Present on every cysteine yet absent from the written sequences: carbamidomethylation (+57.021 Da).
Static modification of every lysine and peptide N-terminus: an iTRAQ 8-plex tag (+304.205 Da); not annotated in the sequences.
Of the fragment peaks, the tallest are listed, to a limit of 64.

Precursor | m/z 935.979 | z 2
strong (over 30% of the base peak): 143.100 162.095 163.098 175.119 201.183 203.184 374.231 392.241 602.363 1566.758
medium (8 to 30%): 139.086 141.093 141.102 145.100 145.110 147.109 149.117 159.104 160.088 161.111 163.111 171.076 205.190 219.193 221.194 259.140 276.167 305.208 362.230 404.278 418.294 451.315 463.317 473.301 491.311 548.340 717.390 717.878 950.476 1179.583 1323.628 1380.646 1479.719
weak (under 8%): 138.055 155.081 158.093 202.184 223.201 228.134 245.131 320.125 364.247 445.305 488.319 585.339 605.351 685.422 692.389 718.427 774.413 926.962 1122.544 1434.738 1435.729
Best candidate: SVGGSGGGSFGDNLVTR (99%)
Mods: only the fixed ones
Calculated mass: 1869.9488 Da
Bond coverage: 13 of 16
Protein's organism: Homo sapiens
Precursor neutral mass: 1869.943 Da
Stretches of unproven order: G7-S9, L14-V15
What each peak is: 175.119 y1, 276.167 y2, 488.319 y4, 602.363 y5, 717.390 y6, 774.413 y7, 1122.544 y11, 1179.583 y12, 1323.628 y14, 1380.646 y15, 1479.719 y16, 392.241 b1, 491.311 b2, 548.340 b3, 605.351 b4, 692.389 b5, 950.476 b9, 158.093 y1-NH3, 259.140 y2-NH3, 585.339 y5-NH3, 473.301 b2-H2O, 364.247 a1, 463.317 a2, 926.962 parent-H2O²⁺, 320.125 internal FGD

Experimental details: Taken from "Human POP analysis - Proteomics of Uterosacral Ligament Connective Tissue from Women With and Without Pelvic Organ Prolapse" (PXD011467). The sample was taken from Homo sapiens. Sample conditions: material: uterosacral ligament connective tissue. Proteins were proteolysed with trypsin. Spectra were acquired on Q Exactive.